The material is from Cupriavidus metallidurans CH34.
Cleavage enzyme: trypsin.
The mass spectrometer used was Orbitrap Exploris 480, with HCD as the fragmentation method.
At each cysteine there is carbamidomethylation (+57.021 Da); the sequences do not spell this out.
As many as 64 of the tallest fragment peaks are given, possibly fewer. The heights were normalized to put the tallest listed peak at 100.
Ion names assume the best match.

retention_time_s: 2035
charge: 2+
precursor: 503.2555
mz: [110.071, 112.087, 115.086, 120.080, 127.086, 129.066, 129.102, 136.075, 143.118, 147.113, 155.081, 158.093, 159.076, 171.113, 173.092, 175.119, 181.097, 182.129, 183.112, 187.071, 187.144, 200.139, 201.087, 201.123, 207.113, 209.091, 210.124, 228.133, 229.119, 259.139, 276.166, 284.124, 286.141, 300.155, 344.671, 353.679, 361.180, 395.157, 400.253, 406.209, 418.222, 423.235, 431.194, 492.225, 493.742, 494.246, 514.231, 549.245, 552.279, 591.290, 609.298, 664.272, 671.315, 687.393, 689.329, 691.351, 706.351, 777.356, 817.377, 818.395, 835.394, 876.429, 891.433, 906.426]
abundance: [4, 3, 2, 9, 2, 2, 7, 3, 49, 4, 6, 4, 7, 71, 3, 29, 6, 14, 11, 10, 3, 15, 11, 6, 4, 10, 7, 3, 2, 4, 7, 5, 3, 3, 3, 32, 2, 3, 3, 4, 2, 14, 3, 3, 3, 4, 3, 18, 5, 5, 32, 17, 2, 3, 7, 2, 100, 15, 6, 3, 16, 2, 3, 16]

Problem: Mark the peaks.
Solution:
706.351,y6
171.113,b2
143.118,a2
353.679,y6++
609.298,y5
175.119,y1
906.426,y8
835.394,y7
423.235,y3
201.087,int AE
187.071,int GE
120.080,immonium F
159.076,int GE-CO
689.329,y6-NH3
276.166,y2
817.377,y7-H2O
155.081,int PG
284.124,int EPG
552.279,y4
591.290,y5-H2O
494.246,precursor-H2O++
158.093,y1-NH3
259.139,y2-NH3
406.209,y3-NH3
173.092,int AE-CO
112.087,immonium R-NH3
431.194,int PGEF
300.155,b3
344.671,y6-H2O++
127.086,int PG-CO

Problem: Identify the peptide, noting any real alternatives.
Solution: VAEPGEFTR
Estimated probability: 0.99
Next best: none

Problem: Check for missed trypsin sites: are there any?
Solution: There are none.